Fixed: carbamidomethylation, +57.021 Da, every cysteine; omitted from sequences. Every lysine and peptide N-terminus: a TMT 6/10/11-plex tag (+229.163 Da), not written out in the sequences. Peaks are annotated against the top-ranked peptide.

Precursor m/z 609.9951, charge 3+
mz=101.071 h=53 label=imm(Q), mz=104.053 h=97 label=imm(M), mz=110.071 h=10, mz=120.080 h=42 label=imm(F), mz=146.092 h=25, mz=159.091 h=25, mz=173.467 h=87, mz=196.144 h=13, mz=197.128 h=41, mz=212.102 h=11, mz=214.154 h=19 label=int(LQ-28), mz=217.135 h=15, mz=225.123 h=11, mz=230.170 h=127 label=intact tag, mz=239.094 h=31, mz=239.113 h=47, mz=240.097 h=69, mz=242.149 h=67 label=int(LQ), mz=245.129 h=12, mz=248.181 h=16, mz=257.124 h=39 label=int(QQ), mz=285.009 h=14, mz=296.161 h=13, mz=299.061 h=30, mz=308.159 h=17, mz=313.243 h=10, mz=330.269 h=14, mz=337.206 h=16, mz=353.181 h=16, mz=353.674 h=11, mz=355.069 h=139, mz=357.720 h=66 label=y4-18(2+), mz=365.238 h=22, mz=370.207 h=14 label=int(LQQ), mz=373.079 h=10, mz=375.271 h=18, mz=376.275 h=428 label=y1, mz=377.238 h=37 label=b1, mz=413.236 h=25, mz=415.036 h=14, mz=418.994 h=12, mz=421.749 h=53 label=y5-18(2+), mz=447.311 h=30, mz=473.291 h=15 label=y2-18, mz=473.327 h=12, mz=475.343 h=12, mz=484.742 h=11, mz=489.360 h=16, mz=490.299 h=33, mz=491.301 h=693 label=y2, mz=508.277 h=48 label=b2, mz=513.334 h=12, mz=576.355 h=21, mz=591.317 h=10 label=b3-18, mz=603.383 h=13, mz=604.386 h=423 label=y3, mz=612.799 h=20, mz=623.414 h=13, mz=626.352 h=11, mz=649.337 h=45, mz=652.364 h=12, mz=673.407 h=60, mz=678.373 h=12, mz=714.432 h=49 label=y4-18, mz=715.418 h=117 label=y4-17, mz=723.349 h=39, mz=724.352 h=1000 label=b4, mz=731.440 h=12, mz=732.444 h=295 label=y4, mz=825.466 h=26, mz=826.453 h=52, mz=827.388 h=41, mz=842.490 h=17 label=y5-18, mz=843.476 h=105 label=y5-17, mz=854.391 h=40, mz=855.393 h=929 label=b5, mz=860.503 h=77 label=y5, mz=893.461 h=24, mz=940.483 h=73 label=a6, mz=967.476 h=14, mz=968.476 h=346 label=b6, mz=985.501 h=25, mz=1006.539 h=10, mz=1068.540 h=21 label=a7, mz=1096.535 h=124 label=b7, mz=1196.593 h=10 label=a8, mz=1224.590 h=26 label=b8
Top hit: FMTDMLQQIDK
Confidence: almost certain
Modifications: only the fixed ones | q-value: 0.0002 | Source protein: Transcription initiation factor TFIIE (Alpha subunit)-like protein (CTHT_0066340, G0SGH4) | Location: 173-183 | Protein's organism: Chaetomium thermophilum

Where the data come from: The sample comes from Thermochaetoides thermophila. Sample details: strain: CGMCC 3.17990; material: mycelium; medium: CCM medium; time: 3 days growth; temperature: 30, 50 and 55 °C mixed in one TMT set; fraction: 10. The protease used was trypsin. Spectra were recorded on Q Exactive Plus using HCD fragmentation.